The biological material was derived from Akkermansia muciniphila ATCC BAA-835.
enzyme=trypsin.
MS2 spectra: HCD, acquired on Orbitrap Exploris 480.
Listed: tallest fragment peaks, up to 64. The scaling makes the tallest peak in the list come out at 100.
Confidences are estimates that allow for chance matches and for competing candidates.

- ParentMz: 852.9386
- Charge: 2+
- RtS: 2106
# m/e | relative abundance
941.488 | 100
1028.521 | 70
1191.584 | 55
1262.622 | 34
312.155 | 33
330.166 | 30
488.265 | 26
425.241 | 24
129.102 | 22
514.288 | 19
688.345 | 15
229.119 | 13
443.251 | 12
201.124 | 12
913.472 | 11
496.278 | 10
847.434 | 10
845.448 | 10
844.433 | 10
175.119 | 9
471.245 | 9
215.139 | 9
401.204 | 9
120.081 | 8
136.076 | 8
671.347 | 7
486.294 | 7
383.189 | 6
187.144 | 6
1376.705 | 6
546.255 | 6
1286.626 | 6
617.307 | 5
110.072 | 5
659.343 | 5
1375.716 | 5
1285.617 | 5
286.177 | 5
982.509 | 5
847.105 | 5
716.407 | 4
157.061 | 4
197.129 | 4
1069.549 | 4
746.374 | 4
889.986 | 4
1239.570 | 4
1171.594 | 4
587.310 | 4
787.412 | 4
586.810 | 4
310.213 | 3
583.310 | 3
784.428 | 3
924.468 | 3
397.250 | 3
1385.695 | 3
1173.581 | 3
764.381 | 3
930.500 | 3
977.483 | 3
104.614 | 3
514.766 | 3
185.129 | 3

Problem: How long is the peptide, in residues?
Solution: Residues: 16.

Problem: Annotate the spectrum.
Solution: y1 175.119 | y4 488.265 | y5 617.307 | y6 688.345 | y7 787.412 | y8 844.433 | y9 941.488 | y9^2 471.245 | y10 1028.521 | y10^2 514.766 | y11 1191.584 | y12 1262.622 | y13 1375.716 | b2 229.119 | b3 330.166 | b4 443.251 | b5 514.288 | b7 764.381 | y9-NH3 924.468 | y11-H2O 1173.581 | b3-H2O 312.155 | b4-H2O 425.241 | b5-H2O 496.278 | b6-H2O 659.343 | b7-H2O 746.374 | a2 201.124 | a5 486.294 | internal-LA 185.129 | internal-LT-CO 187.144 | internal-LT-H2O 197.129 | internal-LT 215.139 | internal-TLA 286.177 | Imm-Y 136.076

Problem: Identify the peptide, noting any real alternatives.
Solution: DLTLAYSPGVAEPCLR (confidence 0.99)
Likely also present: RLTNADLEKMVDTSHEWIIER (3+), giving b6 671.347 | y5 716.407 | b7 784.428 | y6 845.448 | b8 913.472 | y7 982.509 | y8 1069.549 | y10 1285.617